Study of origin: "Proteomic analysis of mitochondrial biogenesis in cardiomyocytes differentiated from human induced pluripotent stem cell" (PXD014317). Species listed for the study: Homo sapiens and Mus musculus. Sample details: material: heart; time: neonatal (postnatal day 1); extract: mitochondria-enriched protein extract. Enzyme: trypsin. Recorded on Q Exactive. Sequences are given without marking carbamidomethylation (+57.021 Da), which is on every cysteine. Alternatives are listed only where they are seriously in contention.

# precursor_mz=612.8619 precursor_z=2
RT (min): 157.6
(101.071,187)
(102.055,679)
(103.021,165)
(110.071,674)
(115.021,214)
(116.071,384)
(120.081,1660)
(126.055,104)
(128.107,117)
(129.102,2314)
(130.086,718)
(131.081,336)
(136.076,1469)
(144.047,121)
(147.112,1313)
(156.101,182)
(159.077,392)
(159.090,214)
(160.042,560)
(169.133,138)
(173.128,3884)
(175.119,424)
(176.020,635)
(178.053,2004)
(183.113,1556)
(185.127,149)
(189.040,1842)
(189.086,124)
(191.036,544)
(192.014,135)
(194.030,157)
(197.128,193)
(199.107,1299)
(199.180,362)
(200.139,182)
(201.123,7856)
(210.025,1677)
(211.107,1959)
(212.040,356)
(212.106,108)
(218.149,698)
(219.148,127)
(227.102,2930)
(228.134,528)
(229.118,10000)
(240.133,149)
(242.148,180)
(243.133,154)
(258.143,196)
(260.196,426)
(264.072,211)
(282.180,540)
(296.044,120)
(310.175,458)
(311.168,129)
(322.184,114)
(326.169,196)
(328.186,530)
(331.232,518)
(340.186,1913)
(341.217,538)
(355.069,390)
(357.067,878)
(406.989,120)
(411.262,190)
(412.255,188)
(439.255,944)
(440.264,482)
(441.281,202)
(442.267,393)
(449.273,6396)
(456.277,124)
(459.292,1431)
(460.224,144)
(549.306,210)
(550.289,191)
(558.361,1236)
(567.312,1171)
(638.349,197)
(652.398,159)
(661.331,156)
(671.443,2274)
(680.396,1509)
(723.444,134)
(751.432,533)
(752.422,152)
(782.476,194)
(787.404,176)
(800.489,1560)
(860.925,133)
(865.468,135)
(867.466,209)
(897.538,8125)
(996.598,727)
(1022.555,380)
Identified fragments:
- 147.112: y1 +K
- 218.149: y2 +A
- 331.232: y3 +L
- 459.292: y4 +Q
- 558.361: y5 +V
- 671.443: y6 +L
- 800.489: y7 +E
- 897.538: y8 +P
- 449.273: y8^2
- 996.598: y9 +V
- 229.118: b2 +EV
- 328.186: b3 +V
- 129.102: y1-H2O
- 130.086: y1-NH3
- 200.139: y2-H2O
- 441.281: y4-H2O
- 442.267: y4-NH3
- 782.476: y7-H2O
- 440.264: y8-H2O^2
- 211.107: b2-H2O
- 310.175: b3-H2O
- 102.055: a1
- 201.123: a2
- 169.133: internal-VP-CO
- 185.127: internal-LA
- 197.128: internal-VP
- 199.107: internal-PE-CO
- 227.102: internal-PE
- 228.134: internal-VQ
- 242.148: internal-QL
- 243.133: internal-EL
- 326.169: internal-VPE
- 340.186: internal-PEL
- 341.217: internal-LVQ
- 412.255: internal-VQLA
- 439.255: internal-VPEL
- 567.312: internal-PELVQ
- 680.396: internal-PELVQL
- 101.071: immonium Q
Possible peptides:
1) EVVPELVQLAK, high, 99%
Molecular formula: C56H97N13O17 | Theoretical neutral mass: 1223.7125 Da | Error: -2.7 ppm | Bonds covered: 9 of 10 | Source protein: Protein unc-45 homolog B (Unc45b, Q8CGY6) | Protein's organism: Mus musculus | Neutral mass: 1223.709 Da | Order taken from the database: E1-V2